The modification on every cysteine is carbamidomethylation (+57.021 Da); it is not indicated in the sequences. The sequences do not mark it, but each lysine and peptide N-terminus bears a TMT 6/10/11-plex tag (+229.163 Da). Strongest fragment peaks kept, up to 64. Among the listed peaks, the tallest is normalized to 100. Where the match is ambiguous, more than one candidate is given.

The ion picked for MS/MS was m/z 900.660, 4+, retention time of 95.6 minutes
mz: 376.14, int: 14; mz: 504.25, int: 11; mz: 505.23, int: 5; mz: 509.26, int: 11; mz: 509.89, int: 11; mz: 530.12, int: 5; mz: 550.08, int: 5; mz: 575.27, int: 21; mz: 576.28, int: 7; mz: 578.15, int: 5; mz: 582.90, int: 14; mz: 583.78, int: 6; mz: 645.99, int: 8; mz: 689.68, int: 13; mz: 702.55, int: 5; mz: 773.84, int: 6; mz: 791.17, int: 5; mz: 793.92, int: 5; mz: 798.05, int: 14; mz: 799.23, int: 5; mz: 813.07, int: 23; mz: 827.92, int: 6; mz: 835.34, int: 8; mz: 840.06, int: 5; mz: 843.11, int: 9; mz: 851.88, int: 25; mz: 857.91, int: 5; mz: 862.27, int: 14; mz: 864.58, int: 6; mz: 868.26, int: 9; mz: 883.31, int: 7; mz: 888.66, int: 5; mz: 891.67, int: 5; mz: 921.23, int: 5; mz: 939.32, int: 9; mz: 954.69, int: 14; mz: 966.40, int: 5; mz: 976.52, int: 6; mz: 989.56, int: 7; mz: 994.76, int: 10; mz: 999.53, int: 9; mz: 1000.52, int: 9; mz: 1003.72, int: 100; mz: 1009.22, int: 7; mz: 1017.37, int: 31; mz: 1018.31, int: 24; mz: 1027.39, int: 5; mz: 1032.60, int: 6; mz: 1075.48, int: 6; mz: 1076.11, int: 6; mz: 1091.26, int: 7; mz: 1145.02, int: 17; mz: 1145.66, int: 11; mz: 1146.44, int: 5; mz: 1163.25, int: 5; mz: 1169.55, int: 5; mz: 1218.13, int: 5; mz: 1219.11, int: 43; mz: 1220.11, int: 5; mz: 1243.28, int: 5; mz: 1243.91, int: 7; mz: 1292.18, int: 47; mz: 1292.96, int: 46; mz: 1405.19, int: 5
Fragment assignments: y_1 at 376.14 | y_2 at 504.25 | y_7²⁺ at 509.26 | y_3 at 575.27 | y_8²⁺ at 582.90 | b_10-H3PO4²⁺ or b_9²⁺ at 689.68 | y_12²⁺ at 798.05 | y_13²⁺ at 862.27 | b_14²⁺ at 939.32 | b_15-H3PO4²⁺ at 954.69 | b_15-NH3²⁺ or b_15-H2O²⁺ at 994.76 | y_7-H2O or y_24³⁺ at 999.53 | y_7-NH3 at 1000.52 | b_15²⁺ at 1003.72 | y_7 at 1017.37 | y_7 iso1 at 1018.31 | b_18²⁺ at 1145.02 | b_19-H3PO4²⁺ at 1169.55 | b_20-H3PO4²⁺ at 1243.28 | b_20²⁺ at 1292.18 | b_22²⁺ at 1405.19
Likeliest peptide: NPYRDS[+79.9663]PAS[+79.9663]VSGQEQPGEFFPESEAQK
Confidence: very weak
Competing matches: NPYRDS[+79.9663]PASVS[+79.9663]GQEQPGEFFPESEAQK, very weak; NPYRDSPAS[+79.9663]VS[+79.9663]GQEQPGEFFPESEAQK, very weak; NPY[+79.9663]RDS[+79.9663]PASVSGQEQPGEFFPESEAQK, very weak
These differ only in where the modification sits.
Protein: Protein transport protein Sec16B (Sec16b, Q91XT4)

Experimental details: The origin of the sample is Mus musculus. The sample: strain: Collaborative Cross strains (mixed in multiplex); material: liver; treatment: fasted 6 hours; extract: Fe-NTA phosphopeptide enrichment; multiplexed samples: male and female mice of 58 Collaborative Cross strains plus pooled reference. The proteins were cleaved with trypsin. The peptide ions were fragmented by CID. Fragment masses are of low resolution, good to about 0.5 m/z.